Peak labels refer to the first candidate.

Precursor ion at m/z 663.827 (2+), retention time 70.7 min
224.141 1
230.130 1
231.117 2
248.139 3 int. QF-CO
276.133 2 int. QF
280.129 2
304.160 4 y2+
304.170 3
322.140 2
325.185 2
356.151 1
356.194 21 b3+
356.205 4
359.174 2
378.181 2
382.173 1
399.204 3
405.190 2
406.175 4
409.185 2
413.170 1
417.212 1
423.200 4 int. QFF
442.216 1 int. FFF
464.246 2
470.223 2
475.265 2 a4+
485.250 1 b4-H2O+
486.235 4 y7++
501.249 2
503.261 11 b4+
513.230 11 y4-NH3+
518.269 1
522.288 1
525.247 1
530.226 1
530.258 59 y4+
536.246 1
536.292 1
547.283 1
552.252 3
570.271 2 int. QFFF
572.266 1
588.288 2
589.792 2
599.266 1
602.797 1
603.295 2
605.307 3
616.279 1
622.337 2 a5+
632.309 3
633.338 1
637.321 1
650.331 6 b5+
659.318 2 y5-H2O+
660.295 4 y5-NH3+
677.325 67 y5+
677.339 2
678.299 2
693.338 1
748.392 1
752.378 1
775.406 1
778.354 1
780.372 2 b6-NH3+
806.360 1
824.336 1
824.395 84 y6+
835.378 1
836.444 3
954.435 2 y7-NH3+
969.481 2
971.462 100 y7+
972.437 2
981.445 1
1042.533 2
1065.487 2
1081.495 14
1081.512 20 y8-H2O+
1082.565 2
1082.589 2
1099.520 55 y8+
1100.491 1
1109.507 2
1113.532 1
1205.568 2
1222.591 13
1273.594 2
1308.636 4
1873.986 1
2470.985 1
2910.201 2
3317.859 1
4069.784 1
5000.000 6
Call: NLQFFFPEER
P(correct): 99%
PTMs: none
Calculated monoisotopic mass: 1325.6404 Da
Intensity explained: 75%
Backbone bonds with an ion: 6 of 9
Neutral mass: 1325.639 Da
Order not fixed by the main ion series: N1-L2, P7-E8, E9-R10

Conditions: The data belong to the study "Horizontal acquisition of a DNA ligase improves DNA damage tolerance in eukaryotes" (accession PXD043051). The material is from Adineta vaga. Recorded for this sample: material: whole animal soluble protein extract. Digestion enzyme: trypsin. Instrument for these spectra: timsTOF Pro.